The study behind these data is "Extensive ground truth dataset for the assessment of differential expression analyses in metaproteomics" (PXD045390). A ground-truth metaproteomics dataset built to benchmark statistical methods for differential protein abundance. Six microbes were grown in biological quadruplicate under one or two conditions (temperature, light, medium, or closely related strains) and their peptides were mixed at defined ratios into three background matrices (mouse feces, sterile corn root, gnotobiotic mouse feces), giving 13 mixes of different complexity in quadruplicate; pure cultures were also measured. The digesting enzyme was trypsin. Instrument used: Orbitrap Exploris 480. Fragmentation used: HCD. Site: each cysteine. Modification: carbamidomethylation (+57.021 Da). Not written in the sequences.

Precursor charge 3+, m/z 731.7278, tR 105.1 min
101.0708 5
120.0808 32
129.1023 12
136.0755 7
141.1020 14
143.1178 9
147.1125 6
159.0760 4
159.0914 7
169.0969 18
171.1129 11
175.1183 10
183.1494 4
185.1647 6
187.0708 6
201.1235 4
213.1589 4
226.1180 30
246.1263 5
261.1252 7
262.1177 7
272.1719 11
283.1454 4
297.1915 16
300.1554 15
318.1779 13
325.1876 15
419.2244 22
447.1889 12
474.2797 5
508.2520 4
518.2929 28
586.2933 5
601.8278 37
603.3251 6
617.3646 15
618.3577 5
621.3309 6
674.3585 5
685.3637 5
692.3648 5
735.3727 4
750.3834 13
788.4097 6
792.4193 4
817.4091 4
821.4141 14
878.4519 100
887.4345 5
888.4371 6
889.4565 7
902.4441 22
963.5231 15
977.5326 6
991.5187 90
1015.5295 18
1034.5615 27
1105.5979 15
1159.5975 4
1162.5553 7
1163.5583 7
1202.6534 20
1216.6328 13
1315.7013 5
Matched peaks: y1 = 147.1125 | y4 = 318.1779 | y5 = 419.2244 | y6 = 518.2929 | y7 = 617.3646 | y10 = 977.5326 | y11 = 1034.5615 | y12 = 1105.5979 | y13 = 1202.6534 | y13^2+ = 601.8278 | b2 = 171.1129 | b3 = 300.1554 | b6 = 621.3309 | b7 = 750.3834 | b8 = 821.4141 | b10 = 991.5187 | b12 = 1159.5975 | b13 = 1216.6328 | b14 = 1315.7013 | y1-H2O = 129.1023 | b6-H2O = 603.3251 | b22-NH3^2+ = 1015.5295 | a2 = 143.1178 | a10 = 963.5231 | internal-PA-CO = 141.1020 | internal-TG = 159.0760 | internal-PA = 169.0969 | internal-VT = 201.1235 | internal-PAG = 226.1180 | internal-FN = 262.1177 | internal-PAGV = 325.1876 | internal-PAGVFN = 586.2933 | F immonium = 120.0808
Best hit: VAELAHEAGIPAGVFNVVTGGGK
Match probability: 99%
Molecular formula: C98H157N27O30
Mass error: +1.2 ppm
Residues the ladder does not order: V1-A2, L4-H6, G9-I10, F15-N16
Likely co-fragmented peptide: DALM[Oxidation]INNAEWLR, charge 2, m/z 731.36; its peaks: y1 = 175.1183 | b2 = 187.0708 | b4 = 447.1889 | y3 = 474.2797 | y5 = 674.3585 | y6 = 788.4097 | y7 = 902.4441